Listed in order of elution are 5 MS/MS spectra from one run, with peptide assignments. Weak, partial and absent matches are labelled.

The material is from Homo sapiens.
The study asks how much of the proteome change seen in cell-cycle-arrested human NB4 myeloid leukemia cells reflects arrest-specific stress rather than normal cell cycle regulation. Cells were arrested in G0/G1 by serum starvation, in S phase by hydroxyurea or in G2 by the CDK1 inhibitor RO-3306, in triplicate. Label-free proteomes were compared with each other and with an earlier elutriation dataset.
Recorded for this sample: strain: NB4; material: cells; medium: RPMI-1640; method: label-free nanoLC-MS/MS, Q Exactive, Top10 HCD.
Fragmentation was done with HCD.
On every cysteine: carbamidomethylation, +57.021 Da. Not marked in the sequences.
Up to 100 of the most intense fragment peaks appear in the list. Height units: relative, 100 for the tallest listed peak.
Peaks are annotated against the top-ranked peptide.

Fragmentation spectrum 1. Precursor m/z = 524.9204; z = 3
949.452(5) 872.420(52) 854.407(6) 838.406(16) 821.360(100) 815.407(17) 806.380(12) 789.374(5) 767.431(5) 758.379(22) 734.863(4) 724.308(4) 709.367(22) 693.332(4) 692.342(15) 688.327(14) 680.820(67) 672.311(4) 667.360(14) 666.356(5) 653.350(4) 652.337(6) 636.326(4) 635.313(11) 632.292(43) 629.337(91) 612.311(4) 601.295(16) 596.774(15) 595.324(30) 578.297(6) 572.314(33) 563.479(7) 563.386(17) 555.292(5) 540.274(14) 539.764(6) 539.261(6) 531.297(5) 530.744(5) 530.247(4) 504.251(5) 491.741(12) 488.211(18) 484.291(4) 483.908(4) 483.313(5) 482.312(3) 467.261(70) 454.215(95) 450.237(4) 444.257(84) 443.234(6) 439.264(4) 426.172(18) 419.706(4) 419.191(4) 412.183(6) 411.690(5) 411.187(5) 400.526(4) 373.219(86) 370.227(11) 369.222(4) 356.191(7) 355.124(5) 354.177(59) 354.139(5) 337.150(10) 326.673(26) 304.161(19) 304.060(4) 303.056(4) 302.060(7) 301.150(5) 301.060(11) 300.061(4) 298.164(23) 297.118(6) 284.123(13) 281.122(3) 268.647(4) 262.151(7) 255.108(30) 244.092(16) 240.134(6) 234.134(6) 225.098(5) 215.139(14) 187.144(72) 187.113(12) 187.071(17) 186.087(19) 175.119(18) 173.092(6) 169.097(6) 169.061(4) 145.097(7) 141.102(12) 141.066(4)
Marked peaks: [(175.119, "y1"), (373.219, "y3"), (187.113, "y3(2+)"), (444.257, "y4"), (572.314, "y5"), (629.337, "y6"), (758.379, "y7"), (815.407, "y8"), (872.420, "y9"), (356.191, "y3-NH3"), (555.292, "y5-NH3"), (612.311, "y6-NH3"), (854.407, "y9-H2O"), (491.741, "y10-H2O(2+)"), (297.118, "b3-CH4SO"), (244.092, "int GGE"), (354.177, "int GQAP")]
Rank 1: [Acetyl]-M[Oxidation]GNVLQGGEGQAPTR
Probability: 99%
Elemental formula: C63H105N21O24S

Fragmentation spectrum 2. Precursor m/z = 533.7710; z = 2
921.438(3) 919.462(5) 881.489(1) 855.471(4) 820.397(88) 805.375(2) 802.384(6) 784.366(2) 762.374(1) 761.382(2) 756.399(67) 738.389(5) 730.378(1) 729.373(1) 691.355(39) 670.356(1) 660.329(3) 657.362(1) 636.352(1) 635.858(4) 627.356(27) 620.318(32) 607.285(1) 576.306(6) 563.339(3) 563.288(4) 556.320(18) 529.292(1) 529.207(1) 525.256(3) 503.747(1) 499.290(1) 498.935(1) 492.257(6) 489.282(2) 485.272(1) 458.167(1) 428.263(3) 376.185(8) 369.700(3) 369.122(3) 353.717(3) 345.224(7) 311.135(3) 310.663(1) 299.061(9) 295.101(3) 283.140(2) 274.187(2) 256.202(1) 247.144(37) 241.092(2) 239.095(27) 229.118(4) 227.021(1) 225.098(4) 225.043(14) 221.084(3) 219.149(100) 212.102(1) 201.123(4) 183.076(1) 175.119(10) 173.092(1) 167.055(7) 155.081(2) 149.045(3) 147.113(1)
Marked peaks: [(175.119, "y1"), (274.187, "y2"), (345.224, "y3"), (492.257, "y4"), (620.318, "y6"), (310.663, "y6(2+)"), (691.355, "y7"), (820.397, "y8"), (919.462, "y9"), (247.144, "b2"), (376.185, "b3"), (428.263, "y4-CH4SO"), (556.320, "y6-CH4SO"), (627.356, "y7-CH4SO"), (756.399, "y8-CH4SO"), (802.384, "y8-H2O"), (855.471, "y9-CH4SO"), (219.149, "a2"), (525.256, "precursor-NH3(2+)"), (201.123, "int VE-CO"), (229.118, "int VE")]
Rank 1: FVEAGAM[Oxidation]AVR
Probability: 99%
Elemental formula: C46H75N13O14S

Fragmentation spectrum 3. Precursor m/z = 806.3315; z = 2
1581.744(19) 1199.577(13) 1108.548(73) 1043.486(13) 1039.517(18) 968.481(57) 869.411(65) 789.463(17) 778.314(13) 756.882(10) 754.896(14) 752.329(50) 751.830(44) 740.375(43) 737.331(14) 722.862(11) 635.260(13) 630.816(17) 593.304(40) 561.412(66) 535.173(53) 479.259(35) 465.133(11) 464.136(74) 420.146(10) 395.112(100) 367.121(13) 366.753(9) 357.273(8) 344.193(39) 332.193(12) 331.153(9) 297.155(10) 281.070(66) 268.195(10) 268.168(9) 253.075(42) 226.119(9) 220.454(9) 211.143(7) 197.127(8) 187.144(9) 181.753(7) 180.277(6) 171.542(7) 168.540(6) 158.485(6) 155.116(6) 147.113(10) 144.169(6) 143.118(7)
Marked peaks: [(147.113, "y1"), (332.193, "y3"), (479.259, "y4"), (593.304, "y5"), (740.375, "y6"), (869.411, "y7"), (968.481, "y8"), (1039.517, "y9"), (395.112, "b3-H2O")]
Rank 1: CHN[Deamidated]CAVEFNFGQK
Probability: 80%
Other candidates: CHNCAVEFNFGQK selected as M+1 10%
Either deamidation, or the instrument picked a heavier isotope.

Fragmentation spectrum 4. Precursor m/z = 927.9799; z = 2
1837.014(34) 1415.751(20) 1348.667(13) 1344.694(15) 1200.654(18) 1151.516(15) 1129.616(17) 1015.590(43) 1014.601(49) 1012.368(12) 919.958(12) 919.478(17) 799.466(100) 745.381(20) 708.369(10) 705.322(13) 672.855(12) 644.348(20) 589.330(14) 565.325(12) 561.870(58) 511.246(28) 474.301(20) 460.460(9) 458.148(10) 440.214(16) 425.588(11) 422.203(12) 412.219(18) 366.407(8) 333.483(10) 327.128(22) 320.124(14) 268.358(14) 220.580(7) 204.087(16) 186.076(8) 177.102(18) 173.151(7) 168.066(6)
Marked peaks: [(474.301, "y4"), (589.330, "y5"), (799.466, "y7"), (1014.601, "y9"), (1129.616, "y10"), (1200.654, "y11"), (644.348, "y12(2+)"), (1344.694, "y13"), (672.855, "y13(2+)"), (1415.751, "y14"), (708.369, "y14(2+)"), (327.128, "b3"), (440.214, "b4"), (511.246, "b5"), (422.203, "b4-H2O"), (412.219, "a4"), (919.478, "precursor-NH3(2+)")]
Rank 1: [Gln->pyro-Glu]-QQSIAGSADSKPIDVSRL
Probability: 99%
Elemental formula: C78H131N23O29

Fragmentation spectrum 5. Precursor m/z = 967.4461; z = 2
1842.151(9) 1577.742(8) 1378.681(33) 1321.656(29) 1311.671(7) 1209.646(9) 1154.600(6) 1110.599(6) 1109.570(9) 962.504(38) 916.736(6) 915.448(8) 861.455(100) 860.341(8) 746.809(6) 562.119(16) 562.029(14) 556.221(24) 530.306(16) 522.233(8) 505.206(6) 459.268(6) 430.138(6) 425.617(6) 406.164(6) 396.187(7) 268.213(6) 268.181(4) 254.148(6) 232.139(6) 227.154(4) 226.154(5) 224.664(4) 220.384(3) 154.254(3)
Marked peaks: [(232.139, "y2"), (459.268, "y4"), (530.306, "y5"), (861.455, "y8"), (962.504, "y9"), (1109.570, "y10"), (1321.656, "y12"), (1378.681, "y13"), (396.187, "b4"), (556.221, "b5"), (254.148, "a3"), (430.138, "int CGPD")]
Rank 1: [Gln->pyro-Glu]-QGINCGPDFTPSFANLGR
Probability: 99%
Elemental formula: C84H124N24O27S